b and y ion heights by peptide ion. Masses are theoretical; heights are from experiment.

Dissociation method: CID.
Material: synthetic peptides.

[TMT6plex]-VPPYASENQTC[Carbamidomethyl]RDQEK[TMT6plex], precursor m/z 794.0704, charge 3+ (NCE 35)
329.239	13	b(1)
376.276	3	y(1)
633.377	6	y(3)
686.407	1	b(4)
704.346	6	y(9)++
748.404	2	y(4)
812.383	2	y(11)++
847.902	3	y(12)++
874.417	5	b(13)++
929.434	3	y(13)++
973.519	2	b(7)
977.960	6	y(14)++
1002.968	2	b(15)++
1026.486	100	y(15)++

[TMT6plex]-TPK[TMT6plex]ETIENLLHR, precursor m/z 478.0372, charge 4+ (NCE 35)
156.593	1	y(2)++
175.119	7	y(1)
213.135	4	y(3)++
269.677	4	y(4)++
312.178	30	y(2)
326.698	7	y(5)++
331.218	3	b(1)
332.526	1	y(8)+++
391.219	9	y(6)++
393.268	18	b(3)++
425.262	65	y(3)
447.761	3	y(7)++
457.789	37	b(4)++
494.626	2	y(10)+++
498.285	3	y(8)++
508.313	56	b(5)++
526.977	3	y(11)+++
538.346	16	y(4)
564.855	88	b(6)++
579.010	11	b(11)+++
629.376	65	b(7)++
652.389	30	y(5)
686.398	100	b(8)++
742.940	29	b(9)++
781.432	12	y(6)
799.482	9	b(10)++

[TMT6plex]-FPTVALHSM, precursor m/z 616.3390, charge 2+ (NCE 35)
237.090	1	y(2)
329.173	2	y(6)++
374.149	18	y(3)
377.239	10	b(1)
487.233	4	y(4)
498.297	79	b(7)++
541.813	93	b(8)++
558.270	4	y(5)
575.339	3	b(3)
657.339	1	y(6)
674.407	11	b(4)
745.445	36	b(5)
855.439	7	y(8)
858.529	100	b(6)
995.588	3	b(7)